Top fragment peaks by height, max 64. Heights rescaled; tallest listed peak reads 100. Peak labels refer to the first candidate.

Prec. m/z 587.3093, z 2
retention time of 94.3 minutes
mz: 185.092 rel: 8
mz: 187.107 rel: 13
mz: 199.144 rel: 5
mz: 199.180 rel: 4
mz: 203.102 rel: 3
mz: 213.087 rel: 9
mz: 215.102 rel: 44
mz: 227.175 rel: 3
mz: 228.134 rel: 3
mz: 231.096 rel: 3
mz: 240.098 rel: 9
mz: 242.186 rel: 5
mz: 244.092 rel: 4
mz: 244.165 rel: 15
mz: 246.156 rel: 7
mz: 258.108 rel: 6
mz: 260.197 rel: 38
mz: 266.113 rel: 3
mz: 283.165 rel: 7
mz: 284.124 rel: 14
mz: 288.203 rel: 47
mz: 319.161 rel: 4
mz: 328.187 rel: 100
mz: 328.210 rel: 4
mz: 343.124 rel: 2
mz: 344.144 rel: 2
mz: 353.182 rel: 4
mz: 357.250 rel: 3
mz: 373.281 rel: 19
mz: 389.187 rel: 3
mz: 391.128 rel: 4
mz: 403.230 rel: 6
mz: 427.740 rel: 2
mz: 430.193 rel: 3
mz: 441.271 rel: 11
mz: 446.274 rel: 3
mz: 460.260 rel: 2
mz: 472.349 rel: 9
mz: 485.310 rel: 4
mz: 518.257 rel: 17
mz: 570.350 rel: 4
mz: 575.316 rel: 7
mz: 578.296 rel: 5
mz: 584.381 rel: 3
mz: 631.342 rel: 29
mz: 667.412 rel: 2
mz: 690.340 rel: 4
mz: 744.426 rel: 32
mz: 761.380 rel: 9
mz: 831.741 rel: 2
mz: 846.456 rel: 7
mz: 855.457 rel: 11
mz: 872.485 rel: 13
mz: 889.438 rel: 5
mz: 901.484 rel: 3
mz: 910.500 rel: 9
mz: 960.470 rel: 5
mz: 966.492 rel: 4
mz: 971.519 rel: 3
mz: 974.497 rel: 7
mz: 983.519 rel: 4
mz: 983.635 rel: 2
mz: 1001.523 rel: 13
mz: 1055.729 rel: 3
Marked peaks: 288.203 -> y2 | 403.230 -> y3 | 518.257 -> y4 | 631.342 -> y5 | 744.426 -> y6 | 872.485 -> y7 | 1001.523 -> y8 | 430.193 -> b4 | 855.457 -> y7-NH3 | 427.740 -> y7-H2O^2+ | 983.519 -> y8-H2O | 284.124 -> b3-H2O | 344.144 -> internal IDD
Proposed sequence: ATEQLIDDIR
Reliability: 99%
Modified residues: none; Molecular formula: C49H84N14O19; Mass error: +0.3 ppm; Matched intensity: 30%; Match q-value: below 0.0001; Protein: Ribosomal protein uS12 methylthiotransferase RimO (rimO, Q8KCL7); Protein's organism: Chlorobaculum tepidum; Order not fixed by the main ion series: A1-T2, I9-R10
Likely also present: VVDQM[+15.9949]VGALPK/2 at m/z 586.82, with 199.144 -> b2 | 244.165 -> y2 | 357.250 -> y3 | 485.310 -> y5 | 584.381 -> y6 | 974.497 -> y9

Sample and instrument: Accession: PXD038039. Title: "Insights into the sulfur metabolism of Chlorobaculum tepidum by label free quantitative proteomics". The analysed material came from Chlorobaculum tepidum TLS. Sample details: material: whole cell lysate; time: 20 hours post incubation. Digestion enzyme: trypsin. The fragmentation method was HCD.